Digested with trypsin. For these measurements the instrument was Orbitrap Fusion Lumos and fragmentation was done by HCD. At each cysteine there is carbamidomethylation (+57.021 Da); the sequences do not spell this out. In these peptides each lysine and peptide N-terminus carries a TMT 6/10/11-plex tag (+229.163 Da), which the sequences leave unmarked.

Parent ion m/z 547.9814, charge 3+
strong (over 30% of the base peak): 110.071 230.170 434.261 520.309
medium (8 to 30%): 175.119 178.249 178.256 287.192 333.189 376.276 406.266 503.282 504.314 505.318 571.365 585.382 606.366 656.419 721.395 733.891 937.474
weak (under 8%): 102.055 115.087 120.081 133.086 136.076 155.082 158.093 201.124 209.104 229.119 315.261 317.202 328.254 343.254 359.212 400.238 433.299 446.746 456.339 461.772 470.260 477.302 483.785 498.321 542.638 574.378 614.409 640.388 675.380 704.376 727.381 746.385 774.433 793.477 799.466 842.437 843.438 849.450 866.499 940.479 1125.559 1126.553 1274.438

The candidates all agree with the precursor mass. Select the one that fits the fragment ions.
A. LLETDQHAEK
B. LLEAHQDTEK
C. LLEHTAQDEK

Answer: B
Matched b and y ions per candidate: 5 for A, 10 for B and 5 for C.

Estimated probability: 0.99
Peak annotations: tag ion 230.170; H immonium 110.071; y1 376.276; b4 656.419; b3 585.382; y4 721.395; y2 505.318; y3 606.366; y5 849.450; b2 456.339; E immonium 102.055; b5 793.477; a1 315.261; b1 343.254